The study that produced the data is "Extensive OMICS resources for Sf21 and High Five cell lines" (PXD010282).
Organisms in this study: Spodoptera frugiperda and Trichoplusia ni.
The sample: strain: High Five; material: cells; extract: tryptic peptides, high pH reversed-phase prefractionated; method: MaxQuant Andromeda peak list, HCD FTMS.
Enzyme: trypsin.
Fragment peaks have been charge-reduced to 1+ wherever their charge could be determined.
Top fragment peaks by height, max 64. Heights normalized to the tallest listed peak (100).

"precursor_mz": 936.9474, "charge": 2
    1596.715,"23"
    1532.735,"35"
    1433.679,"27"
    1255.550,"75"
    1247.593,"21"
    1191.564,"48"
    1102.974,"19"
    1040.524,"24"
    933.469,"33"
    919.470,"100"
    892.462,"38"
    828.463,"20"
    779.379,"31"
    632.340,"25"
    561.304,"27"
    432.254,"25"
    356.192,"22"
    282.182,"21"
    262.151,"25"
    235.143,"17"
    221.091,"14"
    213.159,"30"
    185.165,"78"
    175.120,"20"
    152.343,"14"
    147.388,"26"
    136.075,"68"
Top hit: VIYGGGASEM(ox)LM(ox)AEAVSR
Assignment confidence: 99%
PTMs: oxidation on M10 and oxidation on M12; Chemical formula: C78H129N21O28S2; Error: +2.4 ppm; Explained intensity: 55%; Backbone bonds with an ion: 9 of 17; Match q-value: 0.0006; Measured neutral mass: 1871.880 Da; Order taken from the database: V1-I2, Y3-A7, S8-M10, A15-V16
Peak labels:
- y1, 175.120
- y2, 262.151
- y4, 432.254
- y5, 561.304
- y6, 632.340
- y7, 779.379
- y8, 892.462
- y11, 1255.550
- b2, 213.159
- y8-CH4SO, 828.463
- y15-CH4SO, 1433.679
- a2, 185.165
- YG internal, 221.091
- imm(Y), 136.075